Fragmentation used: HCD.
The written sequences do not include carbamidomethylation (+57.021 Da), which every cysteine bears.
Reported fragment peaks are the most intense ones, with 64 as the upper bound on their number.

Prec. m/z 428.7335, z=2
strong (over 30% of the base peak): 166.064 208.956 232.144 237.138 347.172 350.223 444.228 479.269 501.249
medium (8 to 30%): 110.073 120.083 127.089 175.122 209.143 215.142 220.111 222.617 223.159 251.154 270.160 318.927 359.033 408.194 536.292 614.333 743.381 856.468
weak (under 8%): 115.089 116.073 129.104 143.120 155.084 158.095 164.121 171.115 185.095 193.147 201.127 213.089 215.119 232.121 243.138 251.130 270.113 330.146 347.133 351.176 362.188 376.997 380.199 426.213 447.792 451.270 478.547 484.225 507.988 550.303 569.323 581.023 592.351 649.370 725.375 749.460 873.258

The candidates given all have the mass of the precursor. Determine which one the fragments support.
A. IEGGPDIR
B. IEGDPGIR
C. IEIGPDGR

Candidate C, IEIGPDGR.

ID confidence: 99%
Assignments:
* 158.095 = y1-NH3
* 175.122 = y1
* 215.119 = y2-NH3
* 215.142 = a2
* 222.617 = y4++
* 232.144 = y2
* 243.138 = b2
* 251.130 = y5++
* 270.113 = GPD internal
* 330.146 = y3-NH3
* 347.172 = y3
* 426.213 = y4-H2O
* 444.228 = y4
* 484.225 = y5-NH3
* 501.249 = y5
* 614.333 = y6
* 725.375 = y7-H2O
* 743.381 = y7
* 856.468 = prec